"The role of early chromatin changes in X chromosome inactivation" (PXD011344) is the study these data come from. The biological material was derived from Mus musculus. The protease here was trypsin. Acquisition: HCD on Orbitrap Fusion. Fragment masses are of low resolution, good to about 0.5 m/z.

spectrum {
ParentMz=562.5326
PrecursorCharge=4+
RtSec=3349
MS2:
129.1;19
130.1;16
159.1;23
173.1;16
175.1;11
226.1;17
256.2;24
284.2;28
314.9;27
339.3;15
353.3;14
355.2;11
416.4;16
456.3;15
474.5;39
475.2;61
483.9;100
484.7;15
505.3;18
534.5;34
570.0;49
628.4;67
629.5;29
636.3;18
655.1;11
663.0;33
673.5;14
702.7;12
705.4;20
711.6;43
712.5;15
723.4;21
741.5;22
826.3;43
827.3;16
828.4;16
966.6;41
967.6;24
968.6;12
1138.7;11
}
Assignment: KGSMTMSCPWATPQLPDKLR 0.99
Chemical formula: C97H159N27O28S3
Mass error: +0.1 ppm
Cleavages seen: 12 of 19
Protein: Monofunctional C1-tetrahydrofolate synthase, mitochondrial (Mthfd1l, Q3V3R1)
Position in protein: 242-261
Observed mass: 2246.101 Da
Order taken from the database: K1-T5, P13-Q14, P16-D17, K18-L19
Fragment matches:
483.9	y8++
628.4	y5
570.0	y10++
711.6	y12++
826.3	b8
966.6	y8
534.5	y9++
663.0	y11++
629.5	y5 isotope
314.9	y5++
967.6	y8 isotope
256.2	b3-NH3
159.1	immonium W
741.5	y6
723.4	b7
705.4	b7-H2O
505.3	b5
636.3	b6
416.4	y3
827.3	b8 isotope
702.7	y12-H2O++
175.1	y1
1138.7	y10